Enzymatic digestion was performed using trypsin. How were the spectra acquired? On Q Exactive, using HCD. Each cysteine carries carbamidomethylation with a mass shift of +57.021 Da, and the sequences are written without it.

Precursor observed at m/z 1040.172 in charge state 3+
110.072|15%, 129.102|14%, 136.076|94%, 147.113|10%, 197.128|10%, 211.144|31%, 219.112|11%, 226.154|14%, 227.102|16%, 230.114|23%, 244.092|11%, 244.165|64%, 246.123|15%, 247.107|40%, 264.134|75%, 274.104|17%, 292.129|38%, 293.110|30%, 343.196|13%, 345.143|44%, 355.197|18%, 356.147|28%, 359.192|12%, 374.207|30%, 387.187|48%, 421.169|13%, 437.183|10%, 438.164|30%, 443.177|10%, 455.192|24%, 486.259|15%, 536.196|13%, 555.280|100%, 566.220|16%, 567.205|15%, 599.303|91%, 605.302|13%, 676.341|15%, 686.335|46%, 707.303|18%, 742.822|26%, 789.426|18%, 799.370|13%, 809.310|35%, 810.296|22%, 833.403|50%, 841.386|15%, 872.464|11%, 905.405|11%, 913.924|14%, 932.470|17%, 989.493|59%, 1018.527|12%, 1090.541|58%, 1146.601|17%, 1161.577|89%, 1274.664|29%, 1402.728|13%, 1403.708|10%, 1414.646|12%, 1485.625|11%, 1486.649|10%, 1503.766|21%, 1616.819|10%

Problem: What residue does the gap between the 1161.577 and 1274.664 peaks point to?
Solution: The spacing of 113.087 matches leucine or isoleucine (L/I), whose residue mass is 113.084.

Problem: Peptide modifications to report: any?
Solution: The answer is no.

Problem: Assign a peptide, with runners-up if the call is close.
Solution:
- QYYEQDPELHQALTQIATGVFSPEEPK | almost certain, 99%

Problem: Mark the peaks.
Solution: immonium H = 110.072 | y1-H2O = 129.102 | immonium Y = 136.076 | y1 = 147.113 | y2-H2O = 226.154 | internal-PE = 227.102 | internal-TQ = 230.114 | internal-QD = 244.092 | y2 = 244.165 | a2 = 264.134 | b2 = 292.129 | internal-LTQ = 343.196 | y3-H2O = 355.197 | internal-PEE = 356.147 | internal-YEQ = 421.169 | b3-H2O = 437.183 | b3-NH3 = 438.164 | internal-SPEE = 443.177 | b3 = 455.192 | internal-YEQD = 536.196 | b4-H2O = 566.220 | b4-NH3 = 567.205 | y5 = 599.303 | internal-PELHQ = 605.302 | internal-PELHQA = 676.341 | y6 = 686.335 | b11-H2O^2 = 707.303 | b12-H2O^2 = 742.822 | b13-H2O^2 = 799.370 | b6-H2O = 809.310 | b6-NH3 = 810.296 | y7 = 833.403 | b15-H2O^2 = 913.924 | y8 = 932.470 | y9 = 989.493 | y10 = 1090.541 | y21^2 = 1146.601 | y11 = 1161.577 | y12 = 1274.664 | y13 = 1402.728 | b12-NH3 = 1485.625 | y14 = 1503.766